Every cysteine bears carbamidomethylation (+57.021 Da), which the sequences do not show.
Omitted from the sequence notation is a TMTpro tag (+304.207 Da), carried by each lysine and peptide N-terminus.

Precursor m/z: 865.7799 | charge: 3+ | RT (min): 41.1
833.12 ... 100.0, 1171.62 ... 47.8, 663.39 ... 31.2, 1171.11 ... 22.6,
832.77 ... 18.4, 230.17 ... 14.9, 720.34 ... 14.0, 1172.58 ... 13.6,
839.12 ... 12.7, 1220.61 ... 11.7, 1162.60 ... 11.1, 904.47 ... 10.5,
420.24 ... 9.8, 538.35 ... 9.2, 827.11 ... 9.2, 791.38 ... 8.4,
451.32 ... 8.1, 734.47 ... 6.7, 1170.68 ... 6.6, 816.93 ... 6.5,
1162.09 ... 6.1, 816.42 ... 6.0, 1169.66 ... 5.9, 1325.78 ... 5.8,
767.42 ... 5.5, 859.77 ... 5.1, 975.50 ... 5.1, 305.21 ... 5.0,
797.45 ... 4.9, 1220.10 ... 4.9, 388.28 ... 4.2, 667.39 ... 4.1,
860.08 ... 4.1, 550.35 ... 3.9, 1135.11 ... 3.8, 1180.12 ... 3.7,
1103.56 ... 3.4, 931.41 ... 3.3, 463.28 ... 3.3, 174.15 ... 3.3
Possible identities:
1) DGQDAIAQS[Phospho]PEKESK, near certain
PTMs: phosphorylation on S9 | Molecular formula: C89[13C]21H183N22[15N]6O40P | Theoretical neutral mass: 2594.3411 Da | Precursor error: -8.9 ppm | Intensity explained: 52% | Bonds covered: 11 of 14 | Taxon: Homo sapiens | Order not shown by the fragments: G2-D4, P10-E11
Assigned peaks:
| m/z | ion |
|---|---|
| 305.21 | intact tag |
| 420.24 | b1 |
| 451.32 | y1 |
| 538.35 | y2 |
| 550.35 | y4(2+) |
| 663.39 | y6(2+) |
| 667.39 | y3 |
| 720.34 | b4 |
| 791.38 | b5 |
| 797.45 | y9-H3PO4(2+) |
| 833.12 | precursor-H3PO4(3+) |
| 859.77 | precursor-H2O(3+) |
| 904.47 | b6 |
| 975.50 | b7 |
| 1103.56 | b8 |
| 1172.58 | b9-H3PO4 |
| 1325.78 | y6 |

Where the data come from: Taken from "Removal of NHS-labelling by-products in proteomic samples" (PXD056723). Organisms in this study: Homo sapiens and Bos taurus. Recorded for this sample: strain: Expi293; material: cell line tryptic peptides; treatment: pooled quench conditions; extract: phosphopeptide enriched (Zr IMAC); pooled channels: Tris, hydroxylamine, methylamine quench. Peptides were produced with trypsin as the protease. Which instrument and fragmentation? Orbitrap Ascend and HCD.